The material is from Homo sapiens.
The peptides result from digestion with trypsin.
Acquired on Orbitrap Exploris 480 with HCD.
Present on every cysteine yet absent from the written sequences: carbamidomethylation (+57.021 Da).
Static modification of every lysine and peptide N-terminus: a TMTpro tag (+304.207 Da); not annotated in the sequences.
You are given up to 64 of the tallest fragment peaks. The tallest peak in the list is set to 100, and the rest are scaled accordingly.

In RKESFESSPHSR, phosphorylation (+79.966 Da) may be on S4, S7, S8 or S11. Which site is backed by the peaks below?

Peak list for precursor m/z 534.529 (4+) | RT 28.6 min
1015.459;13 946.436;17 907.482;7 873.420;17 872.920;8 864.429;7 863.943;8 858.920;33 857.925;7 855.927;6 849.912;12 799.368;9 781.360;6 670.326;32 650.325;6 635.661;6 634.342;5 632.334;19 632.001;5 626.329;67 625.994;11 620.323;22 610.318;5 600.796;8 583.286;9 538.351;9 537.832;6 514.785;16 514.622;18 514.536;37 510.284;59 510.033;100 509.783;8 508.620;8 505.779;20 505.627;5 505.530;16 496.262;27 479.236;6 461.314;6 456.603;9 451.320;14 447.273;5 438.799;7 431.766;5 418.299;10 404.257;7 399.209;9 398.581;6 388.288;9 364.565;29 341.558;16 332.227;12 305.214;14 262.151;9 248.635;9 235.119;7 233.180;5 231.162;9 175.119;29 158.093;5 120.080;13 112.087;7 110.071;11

Site = S4; peptide = RKES(+79.97)FESSPHSR. The ion evidence from y_6 at 670.326, y_7 at 799.368 and y_8 at 946.436 matches a modified S4 and not a modification on S7. y_6 at 670.326, y_7 at 799.368 and y_8 at 946.436 can be explained by S4 but not by S8. The signal assigned to y_4 at 496.262, y_6 at 670.326 and y_8 at 946.436 is compatible with S4 and not with S11.

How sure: near certain, 99%
Peaks accounted for: 175.119 y_1, 262.151 y_2, 399.209 y_3, 496.262 y_4, 248.635 y_4 2+, 670.326 y_6, 799.368 y_7, 946.436 y_8, 461.314 b_1, 231.162 b_1 2+, 341.558 b_3 3+, 158.093 y_1-NH3, 479.236 y_4-NH3, 781.360 y_7-H2O, 1015.459 y_9-H3PO4, 438.799 b_2-NH3 2+, 510.033 precursor-H3PO4 4+, 110.071 imm(H), 112.087 imm(R-NH3), 120.080 imm(F), 305.214 cleaved tag, 510.284 precursor-H3PO4 4+ iso1